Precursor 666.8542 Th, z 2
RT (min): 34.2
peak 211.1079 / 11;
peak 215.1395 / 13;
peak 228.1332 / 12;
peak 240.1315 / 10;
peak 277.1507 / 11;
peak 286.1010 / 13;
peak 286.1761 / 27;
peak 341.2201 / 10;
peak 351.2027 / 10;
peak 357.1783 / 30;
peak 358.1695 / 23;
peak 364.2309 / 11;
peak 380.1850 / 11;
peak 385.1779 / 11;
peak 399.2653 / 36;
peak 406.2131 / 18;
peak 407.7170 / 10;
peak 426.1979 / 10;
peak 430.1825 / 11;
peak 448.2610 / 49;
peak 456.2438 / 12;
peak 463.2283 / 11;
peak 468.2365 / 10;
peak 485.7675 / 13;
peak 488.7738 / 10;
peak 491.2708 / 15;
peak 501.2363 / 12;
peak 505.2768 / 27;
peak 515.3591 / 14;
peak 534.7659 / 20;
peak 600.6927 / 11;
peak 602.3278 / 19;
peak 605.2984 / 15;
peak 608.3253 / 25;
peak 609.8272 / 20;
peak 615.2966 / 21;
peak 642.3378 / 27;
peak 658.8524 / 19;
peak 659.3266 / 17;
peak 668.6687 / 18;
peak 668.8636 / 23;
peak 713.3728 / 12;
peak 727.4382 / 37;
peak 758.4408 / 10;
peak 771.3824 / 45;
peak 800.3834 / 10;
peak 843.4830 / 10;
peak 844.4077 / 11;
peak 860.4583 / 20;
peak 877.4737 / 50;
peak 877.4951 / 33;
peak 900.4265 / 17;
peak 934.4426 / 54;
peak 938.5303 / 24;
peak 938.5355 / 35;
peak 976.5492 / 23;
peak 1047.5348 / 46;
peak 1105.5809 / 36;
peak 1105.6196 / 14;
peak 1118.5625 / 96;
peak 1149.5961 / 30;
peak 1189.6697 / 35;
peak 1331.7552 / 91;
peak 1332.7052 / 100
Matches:
- TIALYEHVMAGK (high, 99%)
Molecular formula: C60H97N15O17S
Error: +2.3 ppm
Matched intensity: 32%
From protein: DNA polymerase III subunit gamma/tau (dnaX, A0A0H3C6E2)
Location: 308-319
Observed mass: 1331.694 Da
Order taken from the database: T1-I2, M9-K12
Matched peaks:
peak 211.1079 / 11 ?;
peak 215.1395 / 13 b2;
peak 228.1332 / 12 ?;
peak 240.1315 / 10 ?;
peak 277.1507 / 11 ?;
peak 286.1010 / 13 ?;
peak 286.1761 / 27 b3;
peak 341.2201 / 10 ?;
peak 351.2027 / 10 ?;
peak 357.1783 / 30 ?;
peak 358.1695 / 23 ?;
peak 364.2309 / 11 ?;
peak 380.1850 / 11 ?;
peak 385.1779 / 11 ?;
peak 399.2653 / 36 b4;
peak 406.2131 / 18 y4;
peak 407.7170 / 10 ?;
peak 426.1979 / 10 ?;
peak 430.1825 / 11 ?;
peak 448.2610 / 49 ?;
peak 456.2438 / 12 ?;
peak 463.2283 / 11 ?;
peak 468.2365 / 10 ?;
peak 485.7675 / 13 ?;
peak 488.7738 / 10 ?;
peak 491.2708 / 15 ?;
peak 501.2363 / 12 ?;
peak 505.2768 / 27 y5;
peak 515.3591 / 14 ?;
peak 534.7659 / 20 ?;
peak 600.6927 / 11 ?;
peak 602.3278 / 19 ?;
peak 605.2984 / 15 ?;
peak 608.3253 / 25 ?;
peak 609.8272 / 20 ?;
peak 615.2966 / 21 ?;
peak 642.3378 / 27 y6;
peak 658.8524 / 19 ?;
peak 659.3266 / 17 ?;
peak 668.6687 / 18 ?;
peak 668.8636 / 23 ?;
peak 713.3728 / 12 ?;
peak 727.4382 / 37 ?;
peak 758.4408 / 10 ?;
peak 771.3824 / 45 y7;
peak 800.3834 / 10 ?;
peak 843.4830 / 10 ?;
peak 844.4077 / 11 ?;
peak 860.4583 / 20 ?;
peak 877.4737 / 50 ?;
peak 877.4951 / 33 ?;
peak 900.4265 / 17 ?;
peak 934.4426 / 54 y8;
peak 938.5303 / 24 ?;
peak 938.5355 / 35 ?;
peak 976.5492 / 23 ?;
peak 1047.5348 / 46 y9;
peak 1105.5809 / 36 ?;
peak 1105.6196 / 14 ?;
peak 1118.5625 / 96 y10;
peak 1149.5961 / 30 ?;
peak 1189.6697 / 35 ?;
peak 1331.7552 / 91 ?;
peak 1332.7052 / 100 precursor

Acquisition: Derived from Caulobacter vibrioides NA1000. Sample conditions: strain: NA1000; material: whole cells. Protease used: trypsin. Tandem mass spectra were obtained on timsTOF Pro.